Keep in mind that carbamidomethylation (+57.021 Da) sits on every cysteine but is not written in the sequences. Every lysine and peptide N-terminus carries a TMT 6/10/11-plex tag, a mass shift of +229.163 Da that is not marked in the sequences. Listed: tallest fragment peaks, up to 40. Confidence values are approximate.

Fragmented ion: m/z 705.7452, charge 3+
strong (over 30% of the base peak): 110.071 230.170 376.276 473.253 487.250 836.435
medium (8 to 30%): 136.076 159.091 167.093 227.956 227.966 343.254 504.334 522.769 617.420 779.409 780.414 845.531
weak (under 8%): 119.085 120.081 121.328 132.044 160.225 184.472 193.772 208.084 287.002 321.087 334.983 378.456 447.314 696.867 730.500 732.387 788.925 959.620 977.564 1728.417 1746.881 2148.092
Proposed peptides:
  LYSADGHALIDLLQK [secure]
Chemical formula: C91[13C]8H161N21[15N]2O27; Mass error: -0.2 ppm; Cleavages seen: 10 of 14; Protein match: Nicotinate phosphoribosyltransferase (Naprt, Q9VQX4); Organism: Drosophila melanogaster
Peak assignments:
110.071: Imm-H
136.076: Imm-Y
230.170: intact tag
343.254: b1
376.276: y1
487.250: b7^2
504.334: y2
522.769: b8^2
617.420: y3
730.500: y4
779.409: b5
836.435: b6
845.531: y5

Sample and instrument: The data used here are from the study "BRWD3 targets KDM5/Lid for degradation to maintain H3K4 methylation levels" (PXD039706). The biological material was derived from Drosophila melanogaster. Sample details: material: embryos; time: 18-24 h after egg laying; extract: anti-HA immunoprecipitation; mixed conditions: BRWD3-HA IP and Oregon-R control IP, 3 replicates each. Cleavage enzyme: trypsin. The measurements used Orbitrap Fusion as the mass spectrometer and HCD for fragmentation.